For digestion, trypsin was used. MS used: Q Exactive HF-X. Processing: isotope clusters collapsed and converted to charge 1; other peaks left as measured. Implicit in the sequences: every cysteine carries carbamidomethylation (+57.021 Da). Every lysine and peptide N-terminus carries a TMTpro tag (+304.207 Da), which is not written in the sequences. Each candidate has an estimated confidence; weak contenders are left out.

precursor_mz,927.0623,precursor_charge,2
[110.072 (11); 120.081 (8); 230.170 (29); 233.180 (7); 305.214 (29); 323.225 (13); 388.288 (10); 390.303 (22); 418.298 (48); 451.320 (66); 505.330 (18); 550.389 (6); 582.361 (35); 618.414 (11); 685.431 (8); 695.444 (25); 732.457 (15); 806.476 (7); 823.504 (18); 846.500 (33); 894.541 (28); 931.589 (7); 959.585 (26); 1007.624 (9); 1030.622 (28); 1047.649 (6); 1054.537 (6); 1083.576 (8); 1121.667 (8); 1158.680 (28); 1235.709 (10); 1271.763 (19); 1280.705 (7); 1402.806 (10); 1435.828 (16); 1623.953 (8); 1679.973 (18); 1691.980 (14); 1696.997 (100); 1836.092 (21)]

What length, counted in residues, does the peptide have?
Residues: 11.

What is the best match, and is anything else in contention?
ISLNNLAQLMK
Confidence: almost certain

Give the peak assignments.
451.320 is y(1)+ | 582.361 is y(2)+ | 695.444 is y(3)+ | 823.504 is y(4)+ | 894.541 is y(5)+ | 1007.624 is y(6)+ | 1121.667 is y(7)+ | 1235.709 is y(8)+ | 1435.828 is y(10)+ | 418.298 is b(1)+ | 505.330 is b(2)+ | 618.414 is b(3)+ | 732.457 is b(4)+ | 846.500 is b(5)+ | 959.585 is b(6)+ | 1030.622 is b(7)+ | 1158.680 is b(8)+ | 1271.763 is b(9)+ | 1402.806 is b(10)+ | 806.476 is y(4)-NH3+ | 390.303 is a(1)+ | 931.589 is a(6)+ | 305.214 is tag ion